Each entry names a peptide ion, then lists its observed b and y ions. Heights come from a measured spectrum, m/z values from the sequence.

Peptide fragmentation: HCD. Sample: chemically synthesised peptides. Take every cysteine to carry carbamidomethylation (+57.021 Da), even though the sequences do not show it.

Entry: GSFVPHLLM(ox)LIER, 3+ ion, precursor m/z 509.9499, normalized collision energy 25
145.061	61	b2
175.119	20	y1
209.126	2	y3^2
292.129	49	b3
304.162	20	y2
339.186	6	y5^2
391.198	24	b4
395.728	7	y6^2
417.246	32	y3
452.270	3	y7^2
499.760	4	b9^2
520.800	125	y8^2
530.330	43	y4
569.326	999	y9^2
618.860	251	y10^2
677.365	32	y5
677.365	32	b12^2
692.394	206	y11^2
738.393	3	b7
790.449	45	y6
903.533	48	y7
1040.592	10	y8
1137.645	15	y9

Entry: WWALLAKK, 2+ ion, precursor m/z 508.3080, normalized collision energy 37
147.113	446	y1
275.208	387	y2
346.245	496	y3
373.166	134	b2
444.203	102	b3
459.329	269	y4
557.287	33	b4
572.413	234	y5
643.450	999	y6
741.408	26	b6
829.529	472	y7

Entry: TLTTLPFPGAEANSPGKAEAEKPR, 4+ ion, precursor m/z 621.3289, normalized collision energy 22
215.139	180	b2
316.187	60	b3
329.186	25	y9^3
417.234	24	b4
530.318	65	b5
541.801	26	y10^2
570.292	303	y17^3
619.315	33	y18^3
651.666	999	y19^3
677.857	36	y13^2
689.360	168	y20^3
723.043	30	y21^3
742.379	23	y14^2
756.725	228	y22^3
777.897	30	y15^2
806.408	23	y16^2
854.934	186	y17^2
928.469	18	y18^2
976.995	140	y19^2
977.499	123	b20^2

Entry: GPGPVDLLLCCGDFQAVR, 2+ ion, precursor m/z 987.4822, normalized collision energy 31
155.081	248	b2
175.119	408	y1
212.103	205	b3
408.224	319	b5
523.251	164	b6
620.352	431	y5
792.400	258	y7
952.431	312	y8
1112.461	890	y9
1225.545	999	y10
1338.629	843	y11
1451.713	395	y12
1566.740	357	y13
1819.883	129	y16

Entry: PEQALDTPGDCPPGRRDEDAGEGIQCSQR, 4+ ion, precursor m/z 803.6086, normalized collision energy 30
175.119	159	y1
227.103	955	b2
355.161	893	b3
426.198	516	b4
539.282	156	b5
550.240	88	y4
654.309	166	b6
676.649	86	y18^3
678.299	85	y5
702.976	54	b19^3
729.992	999	y19^3
755.357	94	b7
819.693	656	y22^3
848.404	144	y7
853.375	943	y23^3
891.717	744	y24^3
929.412	619	y25^3
953.091	653	y26^3
995.777	424	y27^3
996.447	955	b18^2
1014.469	127	y18^2
1034.468	70	y9
1038.792	239	y28^3
1094.484	162	y19^2
1105.505	323	y10
1220.532	89	y11
1349.575	79	y12

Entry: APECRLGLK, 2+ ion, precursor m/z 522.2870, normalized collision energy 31
147.113	151	y1
169.097	64	b2
260.197	30	y2
298.140	25	b3
317.218	34	y3
373.721	42	y6^2
392.692	14	b7^2
430.302	20	y4
438.242	53	y7^2
449.234	23	b8^2
458.170	4	b4
486.768	999	y8^2
586.404	29	y5
614.271	31	b5
727.356	14	b6
746.434	151	y6
875.477	264	y7
897.461	122	b8
972.530	62	y8

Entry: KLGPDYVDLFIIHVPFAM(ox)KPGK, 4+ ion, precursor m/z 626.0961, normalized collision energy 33
147.113	57	y1
204.134	34	y2
242.186	71	b2
299.208	41	b3
301.187	340	y3
324.181	33	y6^2
337.679	16	b6^2
376.539	20	y10^3
387.213	27	b7^2
414.234	64	y11^3
429.282	77	y4
444.727	57	b8^2
446.241	158	y8^2
451.929	20	y12^3
495.776	52	y9^2
500.951	54	y13^3
511.287	484	b5
538.646	19	y14^3
564.305	200	y10^2
574.803	15	b10^2
576.317	61	y5
620.847	198	y11^2
631.345	10	b11^2
674.351	999	b6
677.389	267	y12^2
735.059	16	y19^3
750.923	399	y13^2
756.417	86	b13^2
773.419	134	b7
794.423	55	y7
805.951	62	b14^2
807.465	146	y14^2
864.979	360	y15^2
888.446	620	b8
891.476	888	y8
914.513	47	y16^2
990.544	138	y9
1001.530	192	b9
1053.558	14	y18^2
1127.603	104	y10
1130.595	17	y20^2
1148.599	73	b10
1240.687	36	y11
1261.683	23	b11
1353.771	15	y12
1374.767	26	b12

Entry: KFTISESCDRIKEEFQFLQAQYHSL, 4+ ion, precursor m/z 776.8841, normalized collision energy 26
110.071	240	Imm-H
132.102	266	y1
219.134	193	y2
276.171	134	b2
356.193	296	y3
519.256	188	y4
647.315	501	y5
666.991	187	b16^3
716.014	359	b17^3
718.352	999	y6
733.377	360	b12^2
753.709	600	b18^3
796.395	360	b19^3
820.391	209	y13^2
846.410	805	y7
935.954	296	b15^2
943.789	382	y23^3
959.495	656	y8
992.811	394	y24^3
999.983	255	b16^2
1073.517	214	b17^2
1106.563	294	y9